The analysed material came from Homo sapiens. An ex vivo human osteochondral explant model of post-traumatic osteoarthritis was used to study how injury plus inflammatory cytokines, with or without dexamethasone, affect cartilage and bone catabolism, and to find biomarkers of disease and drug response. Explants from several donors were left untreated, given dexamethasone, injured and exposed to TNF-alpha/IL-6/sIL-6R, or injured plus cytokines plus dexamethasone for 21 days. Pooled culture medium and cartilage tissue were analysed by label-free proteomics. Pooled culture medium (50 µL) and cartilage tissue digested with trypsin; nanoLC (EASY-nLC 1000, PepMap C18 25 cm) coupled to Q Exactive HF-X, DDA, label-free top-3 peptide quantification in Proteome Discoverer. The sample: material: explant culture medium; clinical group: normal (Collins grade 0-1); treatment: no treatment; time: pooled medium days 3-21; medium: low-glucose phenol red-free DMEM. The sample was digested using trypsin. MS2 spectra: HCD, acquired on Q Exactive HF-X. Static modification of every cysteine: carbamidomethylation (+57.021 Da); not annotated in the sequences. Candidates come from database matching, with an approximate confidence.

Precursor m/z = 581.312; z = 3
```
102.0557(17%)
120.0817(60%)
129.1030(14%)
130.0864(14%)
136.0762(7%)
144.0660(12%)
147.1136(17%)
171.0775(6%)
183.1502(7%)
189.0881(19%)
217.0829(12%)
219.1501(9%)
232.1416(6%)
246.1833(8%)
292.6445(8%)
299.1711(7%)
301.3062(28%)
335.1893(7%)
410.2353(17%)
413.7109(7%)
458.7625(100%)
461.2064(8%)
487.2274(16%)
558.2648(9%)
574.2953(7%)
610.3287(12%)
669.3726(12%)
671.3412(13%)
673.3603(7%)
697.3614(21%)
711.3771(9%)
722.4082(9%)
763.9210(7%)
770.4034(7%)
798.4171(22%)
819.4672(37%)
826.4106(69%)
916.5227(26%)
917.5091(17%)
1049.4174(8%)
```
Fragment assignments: 147.11 (y1); 246.18 (y2); 722.41 (y6); 819.47 (y7); 410.24 (y7++); 916.52 (y8); 458.76 (y8++); 217.08 (b2); 487.23 (b4); 292.64 (b5++); 697.36 (b6); 826.41 (b7); 413.71 (b7++); 798.42 (b14++); 129.10 (y1-H2O); 130.09 (y1-NH3); 189.09 (a2); 669.37 (a6); 461.21 (int. PSEF); 671.34 (int. PPSEFI); 673.36 (int. PSEFIV); 102.06 (immonium E); 120.08 (immonium F)
First choice: DTNRPLEPPSEFIVK
Estimated confidence: 99%
Modifications: none | Elemental formula: C78H124N20O25 | Theoretical neutral mass: 1740.9046 Da | Share of listed intensity explained: 76% | Bond coverage: 9 of 14 | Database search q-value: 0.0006 | Protein match: Cadherin-11 (CDH11, P55287) | Position in protein: 134-148 | Species: Homo sapiens | Observed mass: 1740.914 Da | Order taken from the database: D1-T2, N3-R4, S10-I13